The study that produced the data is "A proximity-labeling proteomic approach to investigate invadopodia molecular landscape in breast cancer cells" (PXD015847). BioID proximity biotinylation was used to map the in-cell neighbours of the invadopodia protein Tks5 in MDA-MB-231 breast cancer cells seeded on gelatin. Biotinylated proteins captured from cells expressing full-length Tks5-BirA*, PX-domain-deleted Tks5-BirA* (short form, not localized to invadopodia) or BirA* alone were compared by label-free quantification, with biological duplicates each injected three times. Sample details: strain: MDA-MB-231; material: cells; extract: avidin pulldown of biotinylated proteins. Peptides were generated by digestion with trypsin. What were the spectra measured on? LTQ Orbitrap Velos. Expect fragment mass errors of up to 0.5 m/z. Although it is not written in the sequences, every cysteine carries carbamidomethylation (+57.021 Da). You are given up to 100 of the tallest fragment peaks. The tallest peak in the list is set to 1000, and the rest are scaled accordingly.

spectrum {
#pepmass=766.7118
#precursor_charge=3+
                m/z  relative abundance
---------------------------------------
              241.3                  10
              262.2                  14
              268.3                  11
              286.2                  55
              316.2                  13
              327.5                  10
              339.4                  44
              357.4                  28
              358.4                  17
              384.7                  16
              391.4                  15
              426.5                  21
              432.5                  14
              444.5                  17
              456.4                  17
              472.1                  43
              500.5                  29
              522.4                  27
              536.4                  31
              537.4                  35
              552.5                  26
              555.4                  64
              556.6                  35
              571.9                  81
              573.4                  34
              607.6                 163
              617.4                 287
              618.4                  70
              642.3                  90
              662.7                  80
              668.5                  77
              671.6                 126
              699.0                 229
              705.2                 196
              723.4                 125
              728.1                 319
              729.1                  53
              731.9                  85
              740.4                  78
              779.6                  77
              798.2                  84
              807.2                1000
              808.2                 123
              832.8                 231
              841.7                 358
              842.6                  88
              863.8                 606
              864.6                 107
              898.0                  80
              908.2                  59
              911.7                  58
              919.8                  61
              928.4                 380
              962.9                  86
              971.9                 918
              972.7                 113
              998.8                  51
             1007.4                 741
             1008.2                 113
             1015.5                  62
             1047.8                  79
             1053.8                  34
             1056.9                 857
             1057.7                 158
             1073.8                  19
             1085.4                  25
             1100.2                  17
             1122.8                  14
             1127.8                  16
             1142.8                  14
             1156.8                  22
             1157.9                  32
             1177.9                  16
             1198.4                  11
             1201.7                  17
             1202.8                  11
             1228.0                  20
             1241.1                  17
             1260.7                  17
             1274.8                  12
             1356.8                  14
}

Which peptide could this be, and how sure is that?
SVVASELSALQAAEHTSPEESR
ID confidence: firm, 99%

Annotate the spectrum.
286.2 (b3), 357.4 (b4), 536.4 (y9^2), 555.4 (b6-H2O), 571.9 (y10^2), 573.4 (b6), 607.6 (y11^2), 617.4 (y5), 618.4 (y5 isotope), 671.6 (y12^2 or y19^3), 699.0 (y20-H2O^3 or y20-NH3^3), 728.1 (y13^2), 731.9 (y21-H2O^3), 807.2 (y15^2), 832.8 (b17-H2O^2 or b17-NH3^2), 841.7 (b17^2), 863.8 (y16^2), 928.4 (y17^2), 962.9 (y18-H2O^2 or y18-NH3^2), 971.9 (y18^2), 1007.4 (y19^2), 1056.9 (y20^2), 1085.4 (b11), 1156.8 (b12)